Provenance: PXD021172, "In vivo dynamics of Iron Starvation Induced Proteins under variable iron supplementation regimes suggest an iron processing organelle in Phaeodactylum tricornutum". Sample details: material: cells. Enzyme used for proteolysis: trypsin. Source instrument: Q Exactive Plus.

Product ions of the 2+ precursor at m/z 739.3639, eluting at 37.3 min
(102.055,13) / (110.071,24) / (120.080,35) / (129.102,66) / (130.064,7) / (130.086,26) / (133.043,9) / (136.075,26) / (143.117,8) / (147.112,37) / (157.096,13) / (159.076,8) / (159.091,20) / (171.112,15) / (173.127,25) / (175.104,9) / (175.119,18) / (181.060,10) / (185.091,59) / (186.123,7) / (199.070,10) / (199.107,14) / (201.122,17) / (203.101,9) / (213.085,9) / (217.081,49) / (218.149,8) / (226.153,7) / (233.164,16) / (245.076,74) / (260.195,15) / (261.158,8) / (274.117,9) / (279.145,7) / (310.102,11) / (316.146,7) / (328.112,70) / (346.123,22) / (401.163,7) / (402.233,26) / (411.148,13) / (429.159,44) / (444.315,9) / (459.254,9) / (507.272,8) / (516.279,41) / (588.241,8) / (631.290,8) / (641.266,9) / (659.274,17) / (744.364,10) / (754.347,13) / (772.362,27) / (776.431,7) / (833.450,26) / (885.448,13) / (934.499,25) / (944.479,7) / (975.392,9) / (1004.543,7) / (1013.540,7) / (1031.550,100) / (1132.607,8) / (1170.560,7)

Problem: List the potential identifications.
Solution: DETTPTGTC(+57.02)AALIK
Confidence: secure, 99%

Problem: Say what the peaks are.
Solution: immonium E = 102.055, y1-18 = 129.102, y1-17 = 130.086, immonium C(cam) = 133.043, y1 = 147.112, TG internal = 159.076, TP-28 internal = 171.112, TT-18 internal = 185.091, TP internal = 199.107, TT internal = 203.101, a2 = 217.081, b2 = 245.076, y2 = 260.195, b3-18 = 328.112, b3 = 346.123, b4-18 = 429.159, y4 = 444.315, y10-18^2 = 507.272, y10^2 = 516.279, PTGTC(+57.02)A internal = 588.241, y7 = 776.431, y8 = 833.450, y9 = 934.499, y10-18 = 1013.540, y10 = 1031.550, y11 = 1132.607

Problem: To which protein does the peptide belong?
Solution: Adenosine kinase (PHATRDRAFT_51242, B7GCE4), residues 114 to 127.

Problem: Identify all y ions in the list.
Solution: y1, y2, y4, y7, y8, y9, y10 and y11.

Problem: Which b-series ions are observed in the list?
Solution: b2 and b3.